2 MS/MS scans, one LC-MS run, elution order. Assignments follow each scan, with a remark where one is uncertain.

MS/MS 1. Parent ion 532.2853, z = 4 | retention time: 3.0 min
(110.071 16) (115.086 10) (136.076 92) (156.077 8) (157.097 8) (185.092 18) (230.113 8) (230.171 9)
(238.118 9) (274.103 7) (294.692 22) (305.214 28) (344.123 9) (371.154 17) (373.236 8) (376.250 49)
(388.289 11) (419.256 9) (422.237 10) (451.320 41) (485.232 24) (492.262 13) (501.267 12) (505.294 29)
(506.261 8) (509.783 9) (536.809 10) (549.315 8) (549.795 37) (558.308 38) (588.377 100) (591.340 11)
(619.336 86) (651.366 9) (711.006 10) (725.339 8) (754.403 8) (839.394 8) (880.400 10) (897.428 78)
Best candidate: (tmtpro)-AENYDIPSADRHK(tmtpro) isolated at M+2 (85%)
Fragment annotation: H immonium 110.071 | Y immonium 136.076 | PS-CO internal 157.097 | PS internal 185.092 | SAD internal 274.103 | y2^2 294.692 | cleaved tag 305.214 | PSAD internal 371.154 | b1 376.250 | y1 451.320 | b2 505.294 | y2 588.377 | a3 591.340 | b3 619.336 | b5-NH3 880.400 | b5 897.428

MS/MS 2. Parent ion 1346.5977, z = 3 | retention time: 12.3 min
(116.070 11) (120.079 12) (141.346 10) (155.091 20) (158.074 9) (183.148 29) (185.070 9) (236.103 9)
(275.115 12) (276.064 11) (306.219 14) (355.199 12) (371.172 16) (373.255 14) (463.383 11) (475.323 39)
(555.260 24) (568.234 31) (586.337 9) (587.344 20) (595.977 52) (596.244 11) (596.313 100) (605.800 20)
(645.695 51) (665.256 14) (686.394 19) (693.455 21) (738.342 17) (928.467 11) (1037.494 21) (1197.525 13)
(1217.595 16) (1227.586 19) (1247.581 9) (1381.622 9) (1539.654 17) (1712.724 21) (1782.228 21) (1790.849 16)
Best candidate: (tmtpro)-GLPNDC(cam)QQC(cam)AC(cam)PLISSSN(deam)NFSPSC(cam)VAEGLDDYR isolated at M+1 (35%) / (tmtpro)-GLPNDC(cam)QQC(cam)AC(cam)PLISSSNN(deam)FSPSC(cam)VAEGLDDYR isolated at M+1 (20%)
Fragment annotation (first sequence): F immonium 120.079 | b2 475.323 | y4 568.234 | y6 738.342 | y9 1037.494 | y10 1197.525 | b8 1217.595 | y12 1381.622 | y15-NH3 1712.724

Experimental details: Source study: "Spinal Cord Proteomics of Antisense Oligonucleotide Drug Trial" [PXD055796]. The biological source of the sample is Homo sapiens. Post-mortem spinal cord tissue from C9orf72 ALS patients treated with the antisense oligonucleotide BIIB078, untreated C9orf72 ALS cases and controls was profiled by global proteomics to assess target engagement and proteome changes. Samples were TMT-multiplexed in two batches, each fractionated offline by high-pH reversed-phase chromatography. Proteins were cut into peptides with trypsin. For these measurements the instrument was Orbitrap Astral and fragmentation was done by HCD.